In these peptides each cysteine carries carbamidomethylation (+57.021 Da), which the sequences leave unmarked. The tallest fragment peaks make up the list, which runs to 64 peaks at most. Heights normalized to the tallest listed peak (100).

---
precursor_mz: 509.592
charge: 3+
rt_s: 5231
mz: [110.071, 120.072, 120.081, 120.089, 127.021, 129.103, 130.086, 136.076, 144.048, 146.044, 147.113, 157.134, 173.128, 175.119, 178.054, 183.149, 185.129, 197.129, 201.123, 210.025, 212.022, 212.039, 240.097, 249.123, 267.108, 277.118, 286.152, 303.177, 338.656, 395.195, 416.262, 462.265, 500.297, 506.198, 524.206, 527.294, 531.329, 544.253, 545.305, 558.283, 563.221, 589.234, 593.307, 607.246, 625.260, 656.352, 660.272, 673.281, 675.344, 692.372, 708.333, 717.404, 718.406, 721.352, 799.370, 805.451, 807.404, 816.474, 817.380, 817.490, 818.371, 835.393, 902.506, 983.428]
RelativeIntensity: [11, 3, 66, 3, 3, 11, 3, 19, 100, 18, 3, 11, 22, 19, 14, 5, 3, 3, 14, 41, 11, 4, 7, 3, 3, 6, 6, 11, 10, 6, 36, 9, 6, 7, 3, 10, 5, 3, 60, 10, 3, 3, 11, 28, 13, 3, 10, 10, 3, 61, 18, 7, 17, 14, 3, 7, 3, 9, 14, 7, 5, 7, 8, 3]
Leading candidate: EQEHTPLFELQR [50%] / EQEHTPLFEIQR [50%]
Leucine and isoleucine cannot be told apart here.
Observed mass: 1525.754 Da
Assigned peaks, taking the likeliest candidate: 110.071 imm. H | 120.081 imm. F | 175.119 y1 | 240.097 b2-H2O | 249.123 int(FE-CO) | 267.108 int(EH) | 277.118 int(FE) | 286.152 y2-NH3 | 303.177 y2 | 416.262 y3 | 506.198 b4-H2O | 524.206 b4 | 527.294 y4-H2O | 545.305 y4 | 607.246 b5-H2O | 625.260 b5 | 675.344 y5-NH3 | 692.372 y5 | 805.451 y6 | 807.404 a7 | 817.380 b7-H2O | 818.371 b7-NH3 | 835.393 b7 | 902.506 y7

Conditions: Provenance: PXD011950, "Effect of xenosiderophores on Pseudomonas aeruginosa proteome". This one is from Pseudomonas aeruginosa PAO1. Recorded for this sample: strain: PAO1; material: cell lysate; medium: iron-starvation medium. Protein digestion was performed with trypsin. Instrument | Q Exactive.